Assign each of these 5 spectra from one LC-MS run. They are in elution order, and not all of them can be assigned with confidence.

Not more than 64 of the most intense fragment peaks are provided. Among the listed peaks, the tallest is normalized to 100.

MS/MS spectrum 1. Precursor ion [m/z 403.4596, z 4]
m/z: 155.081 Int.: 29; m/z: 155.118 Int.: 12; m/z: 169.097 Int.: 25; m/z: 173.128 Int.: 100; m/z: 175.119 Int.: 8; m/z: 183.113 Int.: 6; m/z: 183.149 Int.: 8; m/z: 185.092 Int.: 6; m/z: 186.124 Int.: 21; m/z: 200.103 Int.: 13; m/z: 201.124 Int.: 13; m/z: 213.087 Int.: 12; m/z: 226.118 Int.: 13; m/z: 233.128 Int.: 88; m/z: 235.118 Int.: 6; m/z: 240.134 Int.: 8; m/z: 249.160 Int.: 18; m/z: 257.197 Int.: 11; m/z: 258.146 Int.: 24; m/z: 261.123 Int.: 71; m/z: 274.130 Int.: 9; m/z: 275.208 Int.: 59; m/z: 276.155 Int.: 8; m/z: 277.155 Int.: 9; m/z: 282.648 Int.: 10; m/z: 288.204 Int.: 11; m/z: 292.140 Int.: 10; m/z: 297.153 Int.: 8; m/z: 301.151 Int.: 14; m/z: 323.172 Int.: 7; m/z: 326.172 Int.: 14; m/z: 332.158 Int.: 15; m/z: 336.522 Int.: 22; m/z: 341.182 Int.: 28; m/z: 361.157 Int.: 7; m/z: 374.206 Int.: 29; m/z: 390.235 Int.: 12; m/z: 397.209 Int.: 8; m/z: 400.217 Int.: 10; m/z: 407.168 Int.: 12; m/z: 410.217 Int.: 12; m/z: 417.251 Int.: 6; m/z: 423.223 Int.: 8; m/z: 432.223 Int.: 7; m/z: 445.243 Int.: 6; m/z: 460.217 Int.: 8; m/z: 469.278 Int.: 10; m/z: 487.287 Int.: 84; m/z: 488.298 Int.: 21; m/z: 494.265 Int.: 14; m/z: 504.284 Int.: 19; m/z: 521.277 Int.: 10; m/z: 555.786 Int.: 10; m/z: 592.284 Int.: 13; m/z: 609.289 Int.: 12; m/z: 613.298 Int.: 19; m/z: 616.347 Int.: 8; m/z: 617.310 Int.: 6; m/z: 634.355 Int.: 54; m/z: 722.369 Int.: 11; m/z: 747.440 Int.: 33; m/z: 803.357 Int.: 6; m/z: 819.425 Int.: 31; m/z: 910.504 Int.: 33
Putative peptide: TVGKN(deam)GPHPLDAFEK (confidence 95%)
Elemental formula: C72H111N19O23
Measured neutral mass: 1609.809 Da
Order not fixed by the main ion series: T1-V2, G6-H8, E14-K15
Identified fragments:
m/z: 155.081 Int.: 29 [unknown]; m/z: 155.118 Int.: 12 [unknown]; m/z: 169.097 Int.: 25 [unknown]; m/z: 173.128 Int.: 100 [a2]; m/z: 175.119 Int.: 8 [unknown]; m/z: 183.113 Int.: 6 [b2-18]; m/z: 183.149 Int.: 8 [unknown]; m/z: 185.092 Int.: 6 [unknown]; m/z: 186.124 Int.: 21 [unknown]; m/z: 200.103 Int.: 13 [unknown]; m/z: 201.124 Int.: 13 [b2]; m/z: 213.087 Int.: 12 [unknown]; m/z: 226.118 Int.: 13 [unknown]; m/z: 233.128 Int.: 88 [unknown]; m/z: 235.118 Int.: 6 [unknown]; m/z: 240.134 Int.: 8 [b3-18]; m/z: 249.160 Int.: 18 [unknown]; m/z: 257.197 Int.: 11 [unknown]; m/z: 258.146 Int.: 24 [b3]; m/z: 261.123 Int.: 71 [unknown]; m/z: 274.130 Int.: 9 [unknown]; m/z: 275.208 Int.: 59 [unknown]; m/z: 276.155 Int.: 8 [y2]; m/z: 277.155 Int.: 9 [unknown]; m/z: 282.648 Int.: 10 [unknown]; m/z: 288.204 Int.: 11 [unknown]; m/z: 292.140 Int.: 10 [GPH internal]; m/z: 297.153 Int.: 8 [b9^3]; m/z: 301.151 Int.: 14 [GKN(deam) internal]; m/z: 323.172 Int.: 7 [unknown]; m/z: 326.172 Int.: 14 [PLD internal]; m/z: 332.158 Int.: 15 [unknown]; m/z: 336.522 Int.: 22 [unknown]; m/z: 341.182 Int.: 28 [unknown]; m/z: 361.157 Int.: 7 [unknown]; m/z: 374.206 Int.: 29 [unknown]; m/z: 390.235 Int.: 12 [unknown]; m/z: 397.209 Int.: 8 [PLDA internal]; m/z: 400.217 Int.: 10 [VGKN(deam) internal]; m/z: 407.168 Int.: 12 [N(deam)GPH internal]; m/z: 410.217 Int.: 12 [y7^2]; m/z: 417.251 Int.: 6 [unknown]; m/z: 423.223 Int.: 8 [y3]; m/z: 432.223 Int.: 7 [unknown]; m/z: 445.243 Int.: 6 [unknown]; m/z: 460.217 Int.: 8 [unknown]; m/z: 469.278 Int.: 10 [unknown]; m/z: 487.287 Int.: 84 [unknown]; m/z: 488.298 Int.: 21 [unknown]; m/z: 494.265 Int.: 14 [y4]; m/z: 504.284 Int.: 19 [unknown]; m/z: 521.277 Int.: 10 [unknown]; m/z: 555.786 Int.: 10 [y10^2]; m/z: 592.284 Int.: 13 [unknown]; m/z: 609.289 Int.: 12 [y5]; m/z: 613.298 Int.: 19 [y11^2]; m/z: 616.347 Int.: 8 [unknown]; m/z: 617.310 Int.: 6 [unknown]; m/z: 634.355 Int.: 54 [unknown]; m/z: 722.369 Int.: 11 [y6]; m/z: 747.440 Int.: 33 [unknown]; m/z: 803.357 Int.: 6 [unknown]; m/z: 819.425 Int.: 31 [y7]; m/z: 910.504 Int.: 33 [unknown]

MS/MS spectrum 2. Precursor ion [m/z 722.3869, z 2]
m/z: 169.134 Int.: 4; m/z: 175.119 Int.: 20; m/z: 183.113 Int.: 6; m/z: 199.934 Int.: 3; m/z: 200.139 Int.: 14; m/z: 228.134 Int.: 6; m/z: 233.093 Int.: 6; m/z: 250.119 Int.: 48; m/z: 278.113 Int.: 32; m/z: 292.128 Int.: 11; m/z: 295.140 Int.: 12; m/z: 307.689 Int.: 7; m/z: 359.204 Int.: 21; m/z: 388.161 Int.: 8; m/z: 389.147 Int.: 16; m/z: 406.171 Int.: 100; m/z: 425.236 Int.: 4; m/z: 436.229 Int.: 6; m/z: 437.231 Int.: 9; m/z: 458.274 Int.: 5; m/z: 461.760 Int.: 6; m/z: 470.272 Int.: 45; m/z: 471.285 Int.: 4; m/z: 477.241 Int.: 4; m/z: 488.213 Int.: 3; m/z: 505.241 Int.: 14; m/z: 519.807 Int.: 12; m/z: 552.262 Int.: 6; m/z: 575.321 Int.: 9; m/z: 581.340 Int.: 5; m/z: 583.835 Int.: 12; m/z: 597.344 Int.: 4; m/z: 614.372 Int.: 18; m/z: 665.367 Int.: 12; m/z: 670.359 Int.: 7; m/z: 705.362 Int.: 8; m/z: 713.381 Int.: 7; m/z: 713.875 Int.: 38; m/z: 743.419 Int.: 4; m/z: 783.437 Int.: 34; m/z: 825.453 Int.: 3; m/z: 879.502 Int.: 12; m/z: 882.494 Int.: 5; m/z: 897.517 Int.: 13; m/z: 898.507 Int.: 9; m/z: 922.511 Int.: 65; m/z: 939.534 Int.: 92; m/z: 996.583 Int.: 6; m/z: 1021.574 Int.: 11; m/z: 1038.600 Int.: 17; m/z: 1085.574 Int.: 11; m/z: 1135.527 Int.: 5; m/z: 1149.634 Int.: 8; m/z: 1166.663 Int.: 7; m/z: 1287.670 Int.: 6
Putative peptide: NYQVPVEVRPSR (confidence 99%)
Elemental formula: C63H102N20O19
Measured neutral mass: 1442.759 Da
Order not fixed by the main ion series: P5-V6, V8-R9, P10-S11
Identified fragments:
m/z: 169.134 Int.: 4 [unknown]; m/z: 175.119 Int.: 20 [y1]; m/z: 183.113 Int.: 6 [unknown]; m/z: 199.934 Int.: 3 [unknown]; m/z: 200.139 Int.: 14 [QV-28 internal]; m/z: 228.134 Int.: 6 [QV internal]; m/z: 233.093 Int.: 6 [unknown]; m/z: 250.119 Int.: 48 [a2]; m/z: 278.113 Int.: 32 [b2]; m/z: 292.128 Int.: 11 [YQ internal]; m/z: 295.140 Int.: 12 [unknown]; m/z: 307.689 Int.: 7 [unknown]; m/z: 359.204 Int.: 21 [y3]; m/z: 388.161 Int.: 8 [b3-18]; m/z: 389.147 Int.: 16 [b3-17]; m/z: 406.171 Int.: 100 [b3]; m/z: 425.236 Int.: 4 [VPVE internal]; m/z: 436.229 Int.: 6 [unknown]; m/z: 437.231 Int.: 9 [unknown]; m/z: 458.274 Int.: 5 [unknown]; m/z: 461.760 Int.: 6 [y8-17^2]; m/z: 470.272 Int.: 45 [y8^2]; m/z: 471.285 Int.: 4 [unknown]; m/z: 477.241 Int.: 4 [a4]; m/z: 488.213 Int.: 3 [b4-17]; m/z: 505.241 Int.: 14 [b4]; m/z: 519.807 Int.: 12 [y9^2]; m/z: 552.262 Int.: 6 [unknown]; m/z: 575.321 Int.: 9 [y10-17^2]; m/z: 581.340 Int.: 5 [PVEVR internal]; m/z: 583.835 Int.: 12 [y10^2]; m/z: 597.344 Int.: 4 [y5-17]; m/z: 614.372 Int.: 18 [y5]; m/z: 665.367 Int.: 12 [y11^2]; m/z: 670.359 Int.: 7 [unknown]; m/z: 705.362 Int.: 8 [unknown]; m/z: 713.381 Int.: 7 [precursor-18^2]; m/z: 713.875 Int.: 38 [precursor-17^2]; m/z: 743.419 Int.: 4 [y6]; m/z: 783.437 Int.: 34 [unknown]; m/z: 825.453 Int.: 3 [y7-17]; m/z: 879.502 Int.: 12 [unknown]; m/z: 882.494 Int.: 5 [unknown]; m/z: 897.517 Int.: 13 [unknown]; m/z: 898.507 Int.: 9 [unknown]; m/z: 922.511 Int.: 65 [y8-17]; m/z: 939.534 Int.: 92 [y8]; m/z: 996.583 Int.: 6 [unknown]; m/z: 1021.574 Int.: 11 [y9-17]; m/z: 1038.600 Int.: 17 [y9]; m/z: 1085.574 Int.: 11 [b9]; m/z: 1135.527 Int.: 5 [unknown]; m/z: 1149.634 Int.: 8 [y10-17]; m/z: 1166.663 Int.: 7 [y10]; m/z: 1287.670 Int.: 6 [unknown]

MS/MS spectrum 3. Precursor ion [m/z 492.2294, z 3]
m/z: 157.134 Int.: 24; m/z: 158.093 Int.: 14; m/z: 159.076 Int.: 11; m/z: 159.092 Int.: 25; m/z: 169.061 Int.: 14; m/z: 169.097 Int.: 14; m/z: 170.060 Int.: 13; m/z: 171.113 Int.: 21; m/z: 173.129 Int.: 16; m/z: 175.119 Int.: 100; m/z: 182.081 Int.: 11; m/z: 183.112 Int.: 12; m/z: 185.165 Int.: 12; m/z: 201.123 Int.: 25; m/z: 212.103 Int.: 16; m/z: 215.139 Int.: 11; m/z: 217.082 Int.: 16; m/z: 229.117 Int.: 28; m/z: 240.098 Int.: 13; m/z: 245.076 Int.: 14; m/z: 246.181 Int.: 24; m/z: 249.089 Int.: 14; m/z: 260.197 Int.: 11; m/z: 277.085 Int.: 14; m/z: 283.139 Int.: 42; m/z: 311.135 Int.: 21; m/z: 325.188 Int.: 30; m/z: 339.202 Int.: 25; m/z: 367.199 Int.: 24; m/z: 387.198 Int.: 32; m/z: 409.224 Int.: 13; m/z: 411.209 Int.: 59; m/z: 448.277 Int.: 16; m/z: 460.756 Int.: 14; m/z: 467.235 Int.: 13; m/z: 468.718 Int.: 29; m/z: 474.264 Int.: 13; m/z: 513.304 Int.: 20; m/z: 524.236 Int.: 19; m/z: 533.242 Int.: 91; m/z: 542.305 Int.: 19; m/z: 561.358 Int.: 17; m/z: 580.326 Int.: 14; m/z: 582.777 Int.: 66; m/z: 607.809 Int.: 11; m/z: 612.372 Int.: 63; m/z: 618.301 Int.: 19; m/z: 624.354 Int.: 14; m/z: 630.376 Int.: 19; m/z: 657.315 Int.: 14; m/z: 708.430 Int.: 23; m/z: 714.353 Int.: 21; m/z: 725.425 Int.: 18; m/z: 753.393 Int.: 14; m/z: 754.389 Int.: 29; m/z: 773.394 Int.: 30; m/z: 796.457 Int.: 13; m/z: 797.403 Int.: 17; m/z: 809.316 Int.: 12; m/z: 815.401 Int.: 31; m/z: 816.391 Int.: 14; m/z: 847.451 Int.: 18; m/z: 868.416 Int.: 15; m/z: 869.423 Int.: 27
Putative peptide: (pyro)-EGAAVEDFMRPDR (confidence 75%)
Measured neutral mass: 1473.666 Da
Identified fragments:
m/z: 157.134 Int.: 24 [unknown]; m/z: 158.093 Int.: 14 [y1-17]; m/z: 159.076 Int.: 11 [unknown]; m/z: 159.092 Int.: 25 [unknown]; m/z: 169.061 Int.: 14 [b2]; m/z: 169.097 Int.: 14 [unknown]; m/z: 170.060 Int.: 13 [unknown]; m/z: 171.113 Int.: 21 [unknown]; m/z: 173.129 Int.: 16 [unknown]; m/z: 175.119 Int.: 100 [y1]; m/z: 182.081 Int.: 11 [unknown]; m/z: 183.112 Int.: 12 [unknown]; m/z: 185.165 Int.: 12 [unknown]; m/z: 201.123 Int.: 25 [unknown]; m/z: 212.103 Int.: 16 [a3]; m/z: 215.139 Int.: 11 [unknown]; m/z: 217.082 Int.: 16 [unknown]; m/z: 229.117 Int.: 28 [unknown]; m/z: 240.098 Int.: 13 [b3]; m/z: 245.076 Int.: 14 [unknown]; m/z: 246.181 Int.: 24 [unknown]; m/z: 249.089 Int.: 14 [unknown]; m/z: 260.197 Int.: 11 [unknown]; m/z: 277.085 Int.: 14 [unknown]; m/z: 283.139 Int.: 42 [a4]; m/z: 311.135 Int.: 21 [b4]; m/z: 325.188 Int.: 30 [unknown]; m/z: 339.202 Int.: 25 [unknown]; m/z: 367.199 Int.: 24 [unknown]; m/z: 387.198 Int.: 32 [y3]; m/z: 409.224 Int.: 13 [unknown]; m/z: 411.209 Int.: 59 [y6^2]; m/z: 448.277 Int.: 16 [unknown]; m/z: 460.756 Int.: 14 [unknown]; m/z: 467.235 Int.: 13 [unknown]; m/z: 468.718 Int.: 29 [y7^2]; m/z: 474.264 Int.: 13 [unknown]; m/z: 513.304 Int.: 20 [unknown]; m/z: 524.236 Int.: 19 [y8-18^2]; m/z: 533.242 Int.: 91 [y8^2]; m/z: 542.305 Int.: 19 [unknown]; m/z: 561.358 Int.: 17 [unknown]; m/z: 580.326 Int.: 14 [unknown]; m/z: 582.777 Int.: 66 [y9^2]; m/z: 607.809 Int.: 11 [unknown]; m/z: 612.372 Int.: 63 [unknown]; m/z: 618.301 Int.: 19 [y10^2]; m/z: 624.354 Int.: 14 [unknown]; m/z: 630.376 Int.: 19 [unknown]; m/z: 657.315 Int.: 14 [y5-17]; m/z: 708.430 Int.: 23 [unknown]; m/z: 714.353 Int.: 21 [unknown]; m/z: 725.425 Int.: 18 [unknown]; m/z: 753.393 Int.: 14 [unknown]; m/z: 754.389 Int.: 29 [unknown]; m/z: 773.394 Int.: 30 [unknown]; m/z: 796.457 Int.: 13 [unknown]; m/z: 797.403 Int.: 17 [unknown]; m/z: 809.316 Int.: 12 [unknown]; m/z: 815.401 Int.: 31 [unknown]; m/z: 816.391 Int.: 14 [unknown]; m/z: 847.451 Int.: 18 [unknown]; m/z: 868.416 Int.: 15 [unknown]; m/z: 869.423 Int.: 27 [unknown]

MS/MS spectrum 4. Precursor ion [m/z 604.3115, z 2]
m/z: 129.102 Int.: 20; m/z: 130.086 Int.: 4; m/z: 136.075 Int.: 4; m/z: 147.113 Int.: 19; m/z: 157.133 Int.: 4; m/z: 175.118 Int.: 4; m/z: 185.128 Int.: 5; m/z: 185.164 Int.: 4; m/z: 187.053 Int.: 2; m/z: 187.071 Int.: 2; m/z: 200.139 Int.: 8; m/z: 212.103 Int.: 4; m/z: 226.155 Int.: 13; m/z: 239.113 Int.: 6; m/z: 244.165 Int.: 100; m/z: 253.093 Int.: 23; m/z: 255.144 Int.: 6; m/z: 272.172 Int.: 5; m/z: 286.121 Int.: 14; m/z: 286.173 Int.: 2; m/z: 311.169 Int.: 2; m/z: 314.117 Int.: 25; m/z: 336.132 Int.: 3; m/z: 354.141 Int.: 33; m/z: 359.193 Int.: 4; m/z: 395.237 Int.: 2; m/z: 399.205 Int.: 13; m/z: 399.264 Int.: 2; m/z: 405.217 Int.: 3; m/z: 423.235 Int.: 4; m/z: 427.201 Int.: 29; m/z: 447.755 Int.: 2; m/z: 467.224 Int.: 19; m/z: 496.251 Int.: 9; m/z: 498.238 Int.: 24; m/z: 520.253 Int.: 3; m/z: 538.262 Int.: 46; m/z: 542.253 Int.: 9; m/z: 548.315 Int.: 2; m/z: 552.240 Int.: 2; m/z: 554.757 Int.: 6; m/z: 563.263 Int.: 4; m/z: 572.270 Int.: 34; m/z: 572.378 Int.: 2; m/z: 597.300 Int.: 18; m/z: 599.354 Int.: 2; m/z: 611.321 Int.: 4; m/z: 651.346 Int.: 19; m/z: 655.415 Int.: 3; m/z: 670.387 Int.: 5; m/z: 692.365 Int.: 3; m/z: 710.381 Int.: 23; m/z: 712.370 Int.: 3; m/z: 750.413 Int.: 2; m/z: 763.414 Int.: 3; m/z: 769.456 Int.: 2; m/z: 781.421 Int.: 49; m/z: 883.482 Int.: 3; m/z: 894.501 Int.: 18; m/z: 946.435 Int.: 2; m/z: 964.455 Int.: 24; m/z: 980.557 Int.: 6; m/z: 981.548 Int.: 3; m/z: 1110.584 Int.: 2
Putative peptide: C(pyrocam)AVIALTHDPK (confidence 70%)
Measured neutral mass: 1206.608 Da
Identified fragments:
m/z: 129.102 Int.: 20 [y1-18]; m/z: 130.086 Int.: 4 [y1-17]; m/z: 136.075 Int.: 4 [unknown]; m/z: 147.113 Int.: 19 [y1]; m/z: 157.133 Int.: 4 [IA-28 internal]; m/z: 175.118 Int.: 4 [unknown]; m/z: 185.128 Int.: 5 [IA internal]; m/z: 185.164 Int.: 4 [unknown]; m/z: 187.053 Int.: 2 [a2]; m/z: 187.071 Int.: 2 [unknown]; m/z: 200.139 Int.: 8 [unknown]; m/z: 212.103 Int.: 4 [unknown]; m/z: 226.155 Int.: 13 [y2-18]; m/z: 239.113 Int.: 6 [TH internal]; m/z: 244.165 Int.: 100 [y2]; m/z: 253.093 Int.: 23 [HD internal]; m/z: 255.144 Int.: 6 [unknown]; m/z: 272.172 Int.: 5 [unknown]; m/z: 286.121 Int.: 14 [a3]; m/z: 286.173 Int.: 2 [unknown]; m/z: 311.169 Int.: 2 [unknown]; m/z: 314.117 Int.: 25 [b3]; m/z: 336.132 Int.: 3 [THD-18 internal]; m/z: 354.141 Int.: 33 [THD internal]; m/z: 359.193 Int.: 4 [y3]; m/z: 395.237 Int.: 2 [unknown]; m/z: 399.205 Int.: 13 [a4]; m/z: 399.264 Int.: 2 [unknown]; m/z: 405.217 Int.: 3 [unknown]; m/z: 423.235 Int.: 4 [ALTH internal]; m/z: 427.201 Int.: 29 [b4]; m/z: 447.755 Int.: 2 [y8^2]; m/z: 467.224 Int.: 19 [LTHD internal]; m/z: 496.251 Int.: 9 [y4]; m/z: 498.238 Int.: 24 [b5]; m/z: 520.253 Int.: 3 [unknown]; m/z: 538.262 Int.: 46 [unknown]; m/z: 542.253 Int.: 9 [unknown]; m/z: 548.315 Int.: 2 [unknown]; m/z: 552.240 Int.: 2 [unknown]; m/z: 554.757 Int.: 6 [unknown]; m/z: 563.263 Int.: 4 [unknown]; m/z: 572.270 Int.: 34 [unknown]; m/z: 572.378 Int.: 2 [unknown]; m/z: 597.300 Int.: 18 [y5]; m/z: 599.354 Int.: 2 [unknown]; m/z: 611.321 Int.: 4 [b6]; m/z: 651.346 Int.: 19 [unknown]; m/z: 655.415 Int.: 3 [unknown]; m/z: 670.387 Int.: 5 [unknown]; m/z: 692.365 Int.: 3 [unknown]; m/z: 710.381 Int.: 23 [y6]; m/z: 712.370 Int.: 3 [b7]; m/z: 750.413 Int.: 2 [unknown]; m/z: 763.414 Int.: 3 [y7-18]; m/z: 769.456 Int.: 2 [unknown]; m/z: 781.421 Int.: 49 [y7]; m/z: 883.482 Int.: 3 [unknown]; m/z: 894.501 Int.: 18 [y8]; m/z: 946.435 Int.: 2 [b9-18]; m/z: 964.455 Int.: 24 [b9]; m/z: 980.557 Int.: 6 [unknown]; m/z: 981.548 Int.: 3 [unknown]; m/z: 1110.584 Int.: 2 [unknown]

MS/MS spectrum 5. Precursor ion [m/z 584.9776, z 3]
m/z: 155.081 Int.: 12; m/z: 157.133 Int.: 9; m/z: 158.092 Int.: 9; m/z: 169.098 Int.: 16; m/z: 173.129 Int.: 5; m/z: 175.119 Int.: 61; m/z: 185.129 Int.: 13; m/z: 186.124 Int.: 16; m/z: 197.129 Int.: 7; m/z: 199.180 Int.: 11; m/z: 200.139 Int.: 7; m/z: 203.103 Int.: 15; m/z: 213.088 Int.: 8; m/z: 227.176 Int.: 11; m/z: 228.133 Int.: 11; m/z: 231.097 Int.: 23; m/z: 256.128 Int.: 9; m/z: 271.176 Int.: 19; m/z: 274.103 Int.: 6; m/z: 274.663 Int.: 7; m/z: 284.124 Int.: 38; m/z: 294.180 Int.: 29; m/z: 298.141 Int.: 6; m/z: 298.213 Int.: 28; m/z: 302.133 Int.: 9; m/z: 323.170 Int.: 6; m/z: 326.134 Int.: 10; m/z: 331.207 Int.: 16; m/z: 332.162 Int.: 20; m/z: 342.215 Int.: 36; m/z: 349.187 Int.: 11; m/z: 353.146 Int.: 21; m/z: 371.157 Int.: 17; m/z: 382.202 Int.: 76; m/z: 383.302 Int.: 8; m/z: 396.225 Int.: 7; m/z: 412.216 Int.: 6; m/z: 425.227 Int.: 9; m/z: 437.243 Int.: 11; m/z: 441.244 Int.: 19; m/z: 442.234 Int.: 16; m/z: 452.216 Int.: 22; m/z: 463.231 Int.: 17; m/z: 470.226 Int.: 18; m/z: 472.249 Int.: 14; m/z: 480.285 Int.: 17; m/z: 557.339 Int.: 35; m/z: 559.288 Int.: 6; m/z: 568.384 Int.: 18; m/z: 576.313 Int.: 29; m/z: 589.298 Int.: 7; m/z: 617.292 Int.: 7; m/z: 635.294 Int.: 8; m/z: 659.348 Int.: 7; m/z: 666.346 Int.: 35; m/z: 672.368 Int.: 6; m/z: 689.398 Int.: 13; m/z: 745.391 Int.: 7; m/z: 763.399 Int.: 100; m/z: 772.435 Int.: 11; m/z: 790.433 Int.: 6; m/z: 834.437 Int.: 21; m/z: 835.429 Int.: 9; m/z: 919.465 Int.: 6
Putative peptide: YK(cam)NLLTEAPGESVFK (confidence 60%); (cam)-YKNLLTEAPGESVFK (confidence 15%)
Measured neutral mass: 1751.911 Da
Identified fragments (first sequence):
m/z: 155.081 Int.: 12 [unknown]; m/z: 157.133 Int.: 9 [unknown]; m/z: 158.092 Int.: 9 [unknown]; m/z: 169.098 Int.: 16 [unknown]; m/z: 173.129 Int.: 5 [unknown]; m/z: 175.119 Int.: 61 [unknown]; m/z: 185.129 Int.: 13 [unknown]; m/z: 186.124 Int.: 16 [unknown]; m/z: 197.129 Int.: 7 [y3^2]; m/z: 199.180 Int.: 11 [unknown]; m/z: 200.139 Int.: 7 [unknown]; m/z: 203.103 Int.: 15 [unknown]; m/z: 213.088 Int.: 8 [unknown]; m/z: 227.176 Int.: 11 [unknown]; m/z: 228.133 Int.: 11 [unknown]; m/z: 231.097 Int.: 23 [unknown]; m/z: 256.128 Int.: 9 [unknown]; m/z: 271.176 Int.: 19 [unknown]; m/z: 274.103 Int.: 6 [GES internal]; m/z: 274.663 Int.: 7 [unknown]; m/z: 284.124 Int.: 38 [PGE internal]; m/z: 294.180 Int.: 29 [y2]; m/z: 298.141 Int.: 6 [EAP internal]; m/z: 298.213 Int.: 28 [unknown]; m/z: 302.133 Int.: 9 [TEA internal]; m/z: 323.170 Int.: 6 [unknown]; m/z: 326.134 Int.: 10 [unknown]; m/z: 331.207 Int.: 16 [unknown]; m/z: 332.162 Int.: 20 [b2-17]; m/z: 342.215 Int.: 36 [unknown]; m/z: 349.187 Int.: 11 [b2]; m/z: 353.146 Int.: 21 [unknown]; m/z: 371.157 Int.: 17 [PGES internal]; m/z: 382.202 Int.: 76 [y7^2]; m/z: 383.302 Int.: 8 [unknown]; m/z: 396.225 Int.: 7 [unknown]; m/z: 412.216 Int.: 6 [unknown]; m/z: 425.227 Int.: 9 [unknown]; m/z: 437.243 Int.: 11 [unknown]; m/z: 441.244 Int.: 19 [unknown]; m/z: 442.234 Int.: 16 [unknown]; m/z: 452.216 Int.: 22 [unknown]; m/z: 463.231 Int.: 17 [b3]; m/z: 470.226 Int.: 18 [PGESV internal]; m/z: 472.249 Int.: 14 [unknown]; m/z: 480.285 Int.: 17 [y4]; m/z: 557.339 Int.: 35 [unknown]; m/z: 559.288 Int.: 6 [b4-17]; m/z: 568.384 Int.: 18 [unknown]; m/z: 576.313 Int.: 29 [b4]; m/z: 589.298 Int.: 7 [unknown]; m/z: 617.292 Int.: 7 [PGESVF internal]; m/z: 635.294 Int.: 8 [unknown]; m/z: 659.348 Int.: 7 [unknown]; m/z: 666.346 Int.: 35 [y6]; m/z: 672.368 Int.: 6 [b5-17]; m/z: 689.398 Int.: 13 [b5]; m/z: 745.391 Int.: 7 [y7-18]; m/z: 763.399 Int.: 100 [y7]; m/z: 772.435 Int.: 11 [b6-18]; m/z: 790.433 Int.: 6 [unknown]; m/z: 834.437 Int.: 21 [y8]; m/z: 835.429 Int.: 9 [unknown]; m/z: 919.465 Int.: 6 [unknown]

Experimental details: The sample was obtained from Cupriavidus metallidurans CH34. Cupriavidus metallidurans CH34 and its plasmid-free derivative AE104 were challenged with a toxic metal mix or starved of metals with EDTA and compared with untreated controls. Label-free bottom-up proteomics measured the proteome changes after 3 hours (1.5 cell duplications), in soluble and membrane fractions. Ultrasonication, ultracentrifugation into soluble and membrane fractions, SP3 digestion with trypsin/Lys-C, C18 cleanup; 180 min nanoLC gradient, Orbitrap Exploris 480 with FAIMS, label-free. Conditions of this sample: medium: Tris-buffered mineral salt medium with sodium gluconate. Protease used: trypsin. MS2 spectra: HCD, acquired on Orbitrap Exploris 480.